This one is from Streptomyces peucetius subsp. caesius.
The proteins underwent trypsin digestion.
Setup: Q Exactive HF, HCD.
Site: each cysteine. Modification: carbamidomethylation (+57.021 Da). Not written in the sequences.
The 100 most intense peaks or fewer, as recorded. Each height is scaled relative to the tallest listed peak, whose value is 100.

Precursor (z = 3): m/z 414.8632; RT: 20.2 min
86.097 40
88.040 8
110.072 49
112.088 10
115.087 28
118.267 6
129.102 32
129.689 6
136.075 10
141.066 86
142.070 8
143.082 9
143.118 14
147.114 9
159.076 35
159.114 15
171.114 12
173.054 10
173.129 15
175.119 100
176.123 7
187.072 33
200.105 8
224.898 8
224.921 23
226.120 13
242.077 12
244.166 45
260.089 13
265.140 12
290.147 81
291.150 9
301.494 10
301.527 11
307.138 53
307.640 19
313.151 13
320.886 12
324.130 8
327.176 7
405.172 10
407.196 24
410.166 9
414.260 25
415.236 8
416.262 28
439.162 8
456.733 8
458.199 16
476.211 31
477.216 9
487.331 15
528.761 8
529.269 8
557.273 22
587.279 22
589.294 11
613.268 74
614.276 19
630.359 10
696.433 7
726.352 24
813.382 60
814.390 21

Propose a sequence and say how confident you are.
ADGSVSIHADDR (99%)

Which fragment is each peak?
86.097 = Imm-L/I, 88.040 = Imm-D, 110.072 = Imm-H, 112.088 = Imm-R-NH3, 159.076 = a2, 173.054 = DG internal, 175.119 = y1, 176.123 = y1 isotope, 187.072 = b2, 242.077 = DGS-H2O internal, 260.089 = DGS internal, 290.147 = y2, 291.150 = y2 isotope, 307.138 = y5^2, 307.640 = y5^2 isotope, 324.130 = HAD internal, 405.172 = y3, 407.196 = y7^2, 456.733 = y8^2, 458.199 = y4-H2O, 476.211 = y4, 477.216 = y4 isotope, 528.761 = y10^2, 613.268 = y5, 614.276 = y5 isotope, 726.352 = y6, 813.382 = y7, 814.390 = y7 isotope

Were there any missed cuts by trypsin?
It has none.